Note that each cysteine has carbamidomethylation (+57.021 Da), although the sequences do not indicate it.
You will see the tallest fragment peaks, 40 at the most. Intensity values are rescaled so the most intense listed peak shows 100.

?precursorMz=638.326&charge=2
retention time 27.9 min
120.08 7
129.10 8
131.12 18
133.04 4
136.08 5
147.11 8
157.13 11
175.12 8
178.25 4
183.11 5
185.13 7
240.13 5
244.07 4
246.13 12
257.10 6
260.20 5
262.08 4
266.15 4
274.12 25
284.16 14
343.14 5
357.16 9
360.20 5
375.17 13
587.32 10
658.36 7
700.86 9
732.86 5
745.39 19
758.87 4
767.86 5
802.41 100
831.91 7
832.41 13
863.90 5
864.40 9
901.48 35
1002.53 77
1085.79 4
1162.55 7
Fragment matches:
y1 +R	175.12
y3 +NA	360.20
y5 +NL	587.32
y6 +A	658.36
y7 +S	745.39
y8 +G	802.41
y9 +V	901.48
y10 +T	1002.53
y11 +C	1162.55
b2 +IC	274.12
b3 +T	375.17
b3-H2O	357.16
a2	246.13
int. CT-H2O	244.07
int. CT	262.08
imm C(cam)	133.04
Match: ICTVGSANLNAR, 99%
Mods: only the fixed ones; Chemical formula: C51H90N18O18S; Monoisotopic mass: 1274.6401 Da; Measured neutral mass: 1274.637 Da

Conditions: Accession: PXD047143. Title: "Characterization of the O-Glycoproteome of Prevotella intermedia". The sample comes from Prevotella intermedia ATCC 25611 = DSM 20706. Experimental condition: strain: ATCC 25611. Proteins were proteolysed with trypsin. Data acquired on Orbitrap Fusion Lumos.